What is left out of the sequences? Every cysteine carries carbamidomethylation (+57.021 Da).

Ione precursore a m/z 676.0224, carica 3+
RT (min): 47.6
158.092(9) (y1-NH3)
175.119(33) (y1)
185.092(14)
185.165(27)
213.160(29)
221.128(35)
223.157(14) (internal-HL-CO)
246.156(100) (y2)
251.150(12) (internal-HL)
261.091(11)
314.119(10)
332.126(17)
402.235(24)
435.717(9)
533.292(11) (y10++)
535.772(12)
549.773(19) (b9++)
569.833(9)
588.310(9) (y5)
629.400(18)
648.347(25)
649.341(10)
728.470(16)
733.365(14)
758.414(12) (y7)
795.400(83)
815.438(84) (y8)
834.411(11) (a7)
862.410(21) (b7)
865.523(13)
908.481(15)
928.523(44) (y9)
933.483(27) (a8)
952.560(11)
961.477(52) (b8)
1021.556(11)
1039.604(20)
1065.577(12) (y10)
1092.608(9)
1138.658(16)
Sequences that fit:
- IDDRFNTVHLGGLNLDAR (90%)
Formula: C87H140N28O28; Monoisotopic mass: 2025.0392 Da; Precursor mass error: +3.0 ppm; Matched intensity: 51%; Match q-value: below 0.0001; From protein: Glutamine--fructose-6-phosphate aminotransferase [isomerizing] (glmS, A0ABY6I5J6); Protein's organism: Streptomyces peucetius; Neutral mass: 2025.045 Da
Likely also present: VLVSSHVVELLR (2+), giving b2 213.160, y5 629.400, y6 728.470, y7 865.523, y8 952.560, y10 1138.658

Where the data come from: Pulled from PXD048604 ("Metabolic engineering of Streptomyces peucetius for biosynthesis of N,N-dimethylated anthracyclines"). Source organism: Streptomyces peucetius subsp. caesius. Protein cleavage by trypsin. Instrument: Q Exactive HF, HCD.